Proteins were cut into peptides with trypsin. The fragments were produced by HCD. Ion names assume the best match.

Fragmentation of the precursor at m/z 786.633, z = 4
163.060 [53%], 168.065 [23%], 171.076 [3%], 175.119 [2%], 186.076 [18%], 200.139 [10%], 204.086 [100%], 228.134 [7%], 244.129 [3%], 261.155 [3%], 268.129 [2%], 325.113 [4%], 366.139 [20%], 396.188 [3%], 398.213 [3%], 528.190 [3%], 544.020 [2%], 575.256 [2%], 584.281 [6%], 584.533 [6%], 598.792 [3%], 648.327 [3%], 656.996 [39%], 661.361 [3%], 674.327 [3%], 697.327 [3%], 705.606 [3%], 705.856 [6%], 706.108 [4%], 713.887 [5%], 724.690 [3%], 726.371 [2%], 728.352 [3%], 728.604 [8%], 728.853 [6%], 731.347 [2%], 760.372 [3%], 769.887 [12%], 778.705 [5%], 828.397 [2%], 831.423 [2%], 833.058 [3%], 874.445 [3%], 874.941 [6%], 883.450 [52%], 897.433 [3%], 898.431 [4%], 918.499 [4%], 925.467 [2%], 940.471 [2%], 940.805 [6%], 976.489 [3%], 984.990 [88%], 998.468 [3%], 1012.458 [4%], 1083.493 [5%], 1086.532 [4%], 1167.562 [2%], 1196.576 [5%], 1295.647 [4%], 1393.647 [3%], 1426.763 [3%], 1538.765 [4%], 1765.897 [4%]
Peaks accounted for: [(175.119, "y1 +R"), (1196.576, "y10"), (598.792, "y10^2+"), (1295.647, "y11 +V"), (648.327, "y11^2+"), (705.856, "y12^2+ +D"), (1538.765, "y13 +Q"), (769.887, "y13^2+"), (1393.647, "y12-NH3"), (697.327, "y12-NH3^2+")]
Top hit: YFVSLFEDKTDLFQDVKWSDFGFPGR
How sure: 0.60